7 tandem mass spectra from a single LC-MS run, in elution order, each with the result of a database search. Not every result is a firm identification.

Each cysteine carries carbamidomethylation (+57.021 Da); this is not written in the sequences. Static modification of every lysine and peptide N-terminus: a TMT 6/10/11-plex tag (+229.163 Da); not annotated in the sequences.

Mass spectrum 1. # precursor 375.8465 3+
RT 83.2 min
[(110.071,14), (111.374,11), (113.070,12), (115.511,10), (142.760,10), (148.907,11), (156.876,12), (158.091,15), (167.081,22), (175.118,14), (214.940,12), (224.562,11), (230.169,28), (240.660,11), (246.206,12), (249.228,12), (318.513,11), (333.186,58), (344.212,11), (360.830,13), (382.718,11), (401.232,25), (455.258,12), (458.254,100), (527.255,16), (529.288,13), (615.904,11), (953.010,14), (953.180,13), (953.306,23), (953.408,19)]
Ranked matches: {"GGGGAS(+79.97)PTGR": "90%", "GGGGASPT(+79.97)GR": "5%"}
Residues the ladder does not order: G1-G2, S6-P7, T8-G9
Peak identities (first sequence):
[(110.071,14) [?], (111.374,11) [?], (113.070,12) [?], (115.511,10) [?], (142.760,10) [?], (148.907,11) [?], (156.876,12) [?], (158.091,15) [y1-NH3], (167.081,22) [?], (175.118,14) [y1], (214.940,12) [?], (224.562,11) [?], (230.169,28) [whole tag], (240.660,11) [?], (246.206,12) [?], (249.228,12) [?], (318.513,11) [?], (333.186,58) [y3], (344.212,11) [b2], (360.830,13) [?], (382.718,11) [?], (401.232,25) [b3], (455.258,12) [?], (458.254,100) [b4], (527.255,16) [?], (529.288,13) [b5], (615.904,11) [?], (953.010,14) [?], (953.180,13) [?], (953.306,23) [?], (953.408,19) [?]]

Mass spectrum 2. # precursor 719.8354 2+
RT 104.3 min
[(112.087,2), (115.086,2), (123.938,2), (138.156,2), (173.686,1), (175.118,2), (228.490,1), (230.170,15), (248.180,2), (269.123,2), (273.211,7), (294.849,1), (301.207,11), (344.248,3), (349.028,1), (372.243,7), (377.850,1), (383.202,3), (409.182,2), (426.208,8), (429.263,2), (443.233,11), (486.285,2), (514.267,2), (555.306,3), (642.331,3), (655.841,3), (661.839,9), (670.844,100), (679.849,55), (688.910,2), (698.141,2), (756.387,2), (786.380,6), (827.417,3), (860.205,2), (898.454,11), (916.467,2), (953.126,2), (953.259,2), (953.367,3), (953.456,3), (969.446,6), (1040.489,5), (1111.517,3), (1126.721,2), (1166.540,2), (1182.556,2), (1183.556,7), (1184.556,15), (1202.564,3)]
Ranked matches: {"AAGGS(+79.97)GSGAAPGGGR": "98%"}
Residues the ladder does not order: G6-S7, G8-A9, P11-G14
Peak identities:
[(112.087,2) [Imm-R-NH3], (115.086,2) [?], (123.938,2) [?], (138.156,2) [?], (173.686,1) [?], (175.118,2) [y1], (228.490,1) [?], (230.170,15) [whole tag], (248.180,2) [?], (269.123,2) [internal PGGG], (273.211,7) [a1], (294.849,1) [?], (301.207,11) [b1], (344.248,3) [a2], (349.028,1) [?], (372.243,7) [b2], (377.850,1) [?], (383.202,3) [?], (409.182,2) [?], (426.208,8) [y5-NH3], (429.263,2) [b3], (443.233,11) [y5], (486.285,2) [b4], (514.267,2) [y6], (555.306,3) [b5-H3PO4], (642.331,3) [y8], (655.841,3) [?], (661.839,9) [?], (670.844,100) [precursor-H3PO4 2+], (679.849,55) [?], (688.910,2) [?], (698.141,2) [?], (756.387,2) [b8-H3PO4], (786.380,6) [y10], (827.417,3) [b9-H3PO4], (860.205,2) [?], (898.454,11) [b10-H3PO4], (916.467,2) [?], (953.126,2) [?], (953.259,2) [?], (953.367,3) [y11], (953.456,3) [?], (969.446,6) [y13-H3PO4], (1040.489,5) [y14-H3PO4], (1111.517,3) [?], (1126.721,2) [?], (1166.540,2) [?], (1182.556,2) [?], (1183.556,7) [?], (1184.556,15) [?], (1202.564,3) [?]]

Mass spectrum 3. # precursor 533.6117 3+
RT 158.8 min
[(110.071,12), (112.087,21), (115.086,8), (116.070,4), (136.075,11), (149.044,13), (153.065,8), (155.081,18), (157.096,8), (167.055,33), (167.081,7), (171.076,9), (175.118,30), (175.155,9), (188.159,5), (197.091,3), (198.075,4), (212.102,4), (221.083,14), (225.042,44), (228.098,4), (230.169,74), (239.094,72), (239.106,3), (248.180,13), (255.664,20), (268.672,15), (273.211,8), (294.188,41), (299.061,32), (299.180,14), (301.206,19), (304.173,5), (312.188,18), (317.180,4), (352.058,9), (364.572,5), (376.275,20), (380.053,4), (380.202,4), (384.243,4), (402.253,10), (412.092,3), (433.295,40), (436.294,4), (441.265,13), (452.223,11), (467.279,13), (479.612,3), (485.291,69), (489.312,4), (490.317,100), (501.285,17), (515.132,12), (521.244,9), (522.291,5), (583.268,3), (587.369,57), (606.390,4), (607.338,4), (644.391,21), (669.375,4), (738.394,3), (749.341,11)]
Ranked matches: {"ATT(+79.97)PSSTGPGGK": "98%"}
Residues the ladder does not order: P4-T7
Peak identities:
[(110.071,12) [?], (112.087,21) [?], (115.086,8) [?], (116.070,4) [?], (136.075,11) [?], (149.044,13) [?], (153.065,8) [?], (155.081,18) [?], (157.096,8) [?], (167.055,33) [?], (167.081,7) [?], (171.076,9) [?], (175.118,30) [?], (175.155,9) [?], (188.159,5) [?], (197.091,3) [?], (198.075,4) [?], (212.102,4) [internal GPG], (221.083,14) [?], (225.042,44) [?], (228.098,4) [?], (230.169,74) [whole tag], (239.094,72) [?], (239.106,3) [?], (248.180,13) [?], (255.664,20) [?], (268.672,15) [?], (273.211,8) [a1], (294.188,41) [y4 2+], (299.061,32) [?], (299.180,14) [?], (301.206,19) [b1], (304.173,5) [?], (312.188,18) [?], (317.180,4) [?], (352.058,9) [?], (364.572,5) [?], (376.275,20) [y1], (380.053,4) [?], (380.202,4) [?], (384.243,4) [b2-H2O], (402.253,10) [b2], (412.092,3) [?], (433.295,40) [y2], (436.294,4) [?], (441.265,13) [?], (452.223,11) [?], (467.279,13) [?], (479.612,3) [?], (485.291,69) [b3-H3PO4], (489.312,4) [?], (490.317,100) [y3], (501.285,17) [?], (515.132,12) [?], (521.244,9) [?], (522.291,5) [?], (583.268,3) [b3], (587.369,57) [y4], (606.390,4) [?], (607.338,4) [?], (644.391,21) [y5], (669.375,4) [b5-H3PO4], (738.394,3) [?], (749.341,11) [b5-H2O]]

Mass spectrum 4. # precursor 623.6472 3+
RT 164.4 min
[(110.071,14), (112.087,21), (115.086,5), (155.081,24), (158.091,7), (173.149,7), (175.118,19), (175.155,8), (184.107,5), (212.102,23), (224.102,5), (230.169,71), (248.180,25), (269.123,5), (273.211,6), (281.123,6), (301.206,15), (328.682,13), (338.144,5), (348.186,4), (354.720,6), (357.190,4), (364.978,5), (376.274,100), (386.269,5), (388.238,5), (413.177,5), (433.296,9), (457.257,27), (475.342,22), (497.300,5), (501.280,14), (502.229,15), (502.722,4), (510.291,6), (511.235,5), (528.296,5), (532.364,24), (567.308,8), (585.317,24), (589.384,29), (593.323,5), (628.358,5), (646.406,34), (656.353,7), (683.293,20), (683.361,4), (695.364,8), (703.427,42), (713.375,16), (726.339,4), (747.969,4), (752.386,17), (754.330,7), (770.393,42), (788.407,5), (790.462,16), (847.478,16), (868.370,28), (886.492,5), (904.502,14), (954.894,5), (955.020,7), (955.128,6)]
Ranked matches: {"ASS(+79.97)AGAGGPGGSGGGGVK": "95%"}
Residues the ladder does not order: S3-G5
Peak identities:
[(110.071,14) [?], (112.087,21) [?], (115.086,5) [?], (155.081,24) [internal GP], (158.091,7) [?], (173.149,7) [?], (175.118,19) [?], (175.155,8) [?], (184.107,5) [?], (212.102,23) [internal GGP], (224.102,5) [?], (230.169,71) [whole tag], (248.180,25) [?], (269.123,5) [internal GGPG], (273.211,6) [a1], (281.123,6) [?], (301.206,15) [b1], (328.682,13) [?], (338.144,5) [?], (348.186,4) [?], (354.720,6) [?], (357.190,4) [?], (364.978,5) [?], (376.274,100) [y1], (386.269,5) [?], (388.238,5) [b2], (413.177,5) [internal PGGSGG], (433.296,9) [?], (457.257,27) [b3-H3PO4], (475.342,22) [y2], (497.300,5) [?], (501.280,14) [y10 2+], (502.229,15) [?], (502.722,4) [?], (510.291,6) [?], (511.235,5) [?], (528.296,5) [b4-H3PO4], (532.364,24) [y3], (567.308,8) [?], (585.317,24) [b5-H3PO4], (589.384,29) [y4], (593.323,5) [?], (628.358,5) [?], (646.406,34) [y5], (656.353,7) [b6-H3PO4], (683.293,20) [b5], (683.361,4) [?], (695.364,8) [?], (703.427,42) [y6], (713.375,16) [b7-H3PO4], (726.339,4) [a6], (747.969,4) [?], (752.386,17) [?], (754.330,7) [b6], (770.393,42) [b8-H3PO4], (788.407,5) [?], (790.462,16) [y7], (847.478,16) [y8], (868.370,28) [b8], (886.492,5) [y9-H2O], (904.502,14) [y9], (954.894,5) [?], (955.020,7) [?], (955.128,6) [?]]

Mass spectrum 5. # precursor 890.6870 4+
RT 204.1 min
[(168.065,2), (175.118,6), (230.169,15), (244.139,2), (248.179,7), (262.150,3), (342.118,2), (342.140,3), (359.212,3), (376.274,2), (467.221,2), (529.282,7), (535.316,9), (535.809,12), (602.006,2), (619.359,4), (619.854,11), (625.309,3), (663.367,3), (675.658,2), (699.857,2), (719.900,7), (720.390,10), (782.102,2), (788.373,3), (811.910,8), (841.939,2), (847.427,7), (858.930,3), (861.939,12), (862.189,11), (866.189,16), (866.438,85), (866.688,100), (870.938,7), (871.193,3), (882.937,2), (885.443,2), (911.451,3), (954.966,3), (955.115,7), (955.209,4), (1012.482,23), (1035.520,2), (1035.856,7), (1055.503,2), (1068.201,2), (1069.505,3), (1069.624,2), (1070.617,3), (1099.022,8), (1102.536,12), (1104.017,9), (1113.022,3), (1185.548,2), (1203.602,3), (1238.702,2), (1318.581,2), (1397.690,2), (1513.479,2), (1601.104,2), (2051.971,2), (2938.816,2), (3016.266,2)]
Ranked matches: {"EHEYLRPGGEGPAAAGSDGGSPAPGSLKNS(+79.97)R": "55%", "EHEYLRPGGEGPAAAGSDGGSPAPGS(+79.97)LKNSR": "35%"}
Peak identities (first sequence):
[(168.065,2) [?], (175.118,6) [y1], (230.169,15) [whole tag], (244.139,2) [y2-H3PO4], (248.179,7) [?], (262.150,3) [?], (342.118,2) [y2], (342.140,3) [?], (359.212,3) [b1], (376.274,2) [?], (467.221,2) [?], (529.282,7) [b6 2+], (535.316,9) [y8-H3PO4 2+], (535.809,12) [?], (602.006,2) [?], (619.359,4) [y10-H3PO4 2+], (619.854,11) [?], (625.309,3) [b3], (663.367,3) [?], (675.658,2) [?], (699.857,2) [?], (719.900,7) [y13-H3PO4 2+], (720.390,10) [?], (782.102,2) [?], (788.373,3) [b4], (811.910,8) [b13 2+], (841.939,2) [?], (847.427,7) [b14 2+], (858.930,3) [?], (861.939,12) [?], (862.189,11) [?], (866.189,16) [precursor-H3PO4 4+], (866.438,85) [?], (866.688,100) [?], (870.938,7) [?], (871.193,3) [?], (882.937,2) [b15 2+], (885.443,2) [?], (911.451,3) [b16 2+], (954.966,3) [b17 2+], (955.115,7) [?], (955.209,4) [?], (1012.482,23) [b18 2+], (1035.520,2) [b28 3+], (1035.856,7) [b28 3+ iso1], (1055.503,2) [?], (1068.201,2) [?], (1069.505,3) [b20 2+], (1069.624,2) [y8-H3PO4], (1070.617,3) [?], (1099.022,8) [?], (1102.536,12) [?], (1104.017,9) [b21-H2O 2+], (1113.022,3) [b21 2+], (1185.548,2) [?], (1203.602,3) [?], (1238.702,2) [?], (1318.581,2) [?], (1397.690,2) [b10], (1513.479,2) [?], (1601.104,2) [?], (2051.971,2) [?], (2938.816,2) [?], (3016.266,2) [?]]

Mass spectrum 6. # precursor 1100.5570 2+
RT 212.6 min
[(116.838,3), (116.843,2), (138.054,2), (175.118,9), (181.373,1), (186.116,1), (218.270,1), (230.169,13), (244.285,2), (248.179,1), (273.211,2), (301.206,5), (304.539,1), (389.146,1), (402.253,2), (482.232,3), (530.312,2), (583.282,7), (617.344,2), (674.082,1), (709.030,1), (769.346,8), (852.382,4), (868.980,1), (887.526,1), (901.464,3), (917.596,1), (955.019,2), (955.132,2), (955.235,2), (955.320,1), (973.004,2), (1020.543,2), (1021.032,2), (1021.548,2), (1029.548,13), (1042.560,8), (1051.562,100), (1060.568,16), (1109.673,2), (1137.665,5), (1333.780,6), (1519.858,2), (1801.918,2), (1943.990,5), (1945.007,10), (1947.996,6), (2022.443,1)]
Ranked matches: {"ATQSYKLT(+79.97)GETGSYR": "99%"}
Residues the ladder does not order: Y5-K6, L7-T8, G9-E10, G12-Y14
Peak identities:
[(116.838,3) [?], (116.843,2) [?], (138.054,2) [?], (175.118,9) [y1], (181.373,1) [?], (186.116,1) [?], (218.270,1) [?], (230.169,13) [whole tag], (244.285,2) [?], (248.179,1) [?], (273.211,2) [a1], (301.206,5) [b1], (304.539,1) [?], (389.146,1) [?], (402.253,2) [b2], (482.232,3) [y4], (530.312,2) [b3], (583.282,7) [y5], (617.344,2) [b4], (674.082,1) [?], (709.030,1) [?], (769.346,8) [y7], (852.382,4) [y8-H3PO4], (868.980,1) [?], (887.526,1) [?], (901.464,3) [y14-H3PO4 2+], (917.596,1) [?], (955.019,2) [?], (955.132,2) [?], (955.235,2) [?], (955.320,1) [?], (973.004,2) [?], (1020.543,2) [?], (1021.032,2) [?], (1021.548,2) [?], (1029.548,13) [?], (1042.560,8) [?], (1051.562,100) [precursor-H3PO4 2+], (1060.568,16) [?], (1109.673,2) [a6], (1137.665,5) [b6], (1333.780,6) [b8-H3PO4], (1519.858,2) [b10-H3PO4], (1801.918,2) [y14-H3PO4], (1943.990,5) [?], (1945.007,10) [?], (1947.996,6) [?], (2022.443,1) [?]]

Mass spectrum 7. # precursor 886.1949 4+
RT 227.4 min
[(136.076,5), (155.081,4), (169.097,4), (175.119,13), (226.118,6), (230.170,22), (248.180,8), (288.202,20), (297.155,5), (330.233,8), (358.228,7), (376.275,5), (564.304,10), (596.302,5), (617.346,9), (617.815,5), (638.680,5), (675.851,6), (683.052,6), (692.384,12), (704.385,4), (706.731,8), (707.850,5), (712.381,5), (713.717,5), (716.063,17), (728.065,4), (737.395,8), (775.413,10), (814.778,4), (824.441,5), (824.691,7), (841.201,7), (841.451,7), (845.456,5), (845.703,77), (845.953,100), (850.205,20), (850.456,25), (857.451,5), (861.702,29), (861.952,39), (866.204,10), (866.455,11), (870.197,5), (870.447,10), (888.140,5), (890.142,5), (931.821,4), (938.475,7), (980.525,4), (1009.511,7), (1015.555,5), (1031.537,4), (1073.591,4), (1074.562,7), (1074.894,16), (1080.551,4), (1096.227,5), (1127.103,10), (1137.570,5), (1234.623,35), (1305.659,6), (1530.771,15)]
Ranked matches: {"QM(+15.99)AAESTARPGS(+79.97)AAKPGAAPGAAYGMAVELR": "85%"}
Residues the ladder does not order: M2-R9, P10-S12, A13-K15, P16-A18, G25-E29
Peak identities:
[(136.076,5) [Imm-Y], (155.081,4) [?], (169.097,4) [?], (175.119,13) [y1], (226.118,6) [internal PGA], (230.170,22) [whole tag], (248.180,8) [?], (288.202,20) [y2], (297.155,5) [internal PGAA], (330.233,8) [a1], (358.228,7) [b1], (376.275,5) [?], (564.304,10) [?], (596.302,5) [b9 2+], (617.346,9) [?], (617.815,5) [y12 2+], (638.680,5) [?], (675.851,6) [?], (683.052,6) [?], (692.384,12) [?], (704.385,4) [?], (706.731,8) [?], (707.850,5) [b12-H3PO4 2+], (712.381,5) [b5-CH4SO], (713.717,5) [?], (716.063,17) [?], (728.065,4) [?], (737.395,8) [?], (775.413,10) [y7], (814.778,4) [?], (824.441,5) [?], (824.691,7) [?], (841.201,7) [?], (841.451,7) [?], (845.456,5) [?], (845.703,77) [?], (845.953,100) [?], (850.205,20) [?], (850.456,25) [?], (857.451,5) [?], (861.702,29) [precursor-H3PO4 4+], (861.952,39) [precursor-H3PO4 4+ iso1], (866.204,10) [?], (866.455,11) [?], (870.197,5) [precursor-CH4SO 4+], (870.447,10) [precursor-CH4SO 4+ iso1], (888.140,5) [?], (890.142,5) [?], (931.821,4) [?], (938.475,7) [y8], (980.525,4) [?], (1009.511,7) [y9], (1015.555,5) [y19 2+], (1031.537,4) [?], (1073.591,4) [?], (1074.562,7) [?], (1074.894,16) [?], (1080.551,4) [y10], (1096.227,5) [?], (1127.103,10) [y22-H3PO4 2+], (1137.570,5) [y11], (1234.623,35) [y12], (1305.659,6) [y13], (1530.771,15) [y16]]

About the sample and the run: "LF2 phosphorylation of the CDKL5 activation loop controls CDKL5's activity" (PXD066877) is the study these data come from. The sample was obtained from Chlamydomonas reinhardtii. Flagella proteins separated by SDS-PAGE, in-gel trypsin digestion, TMT 6-plex labelling, high-pH reversed-phase fractionation (8 fractions) or Fe-NTA phosphopeptide enrichment; nanoLC C18 on Q Exactive Plus or Orbitrap Fusion. Experimental condition: method: TMT 6-plex, Q Exactive Plus. The protease used was trypsin. Fragmentation | HCD.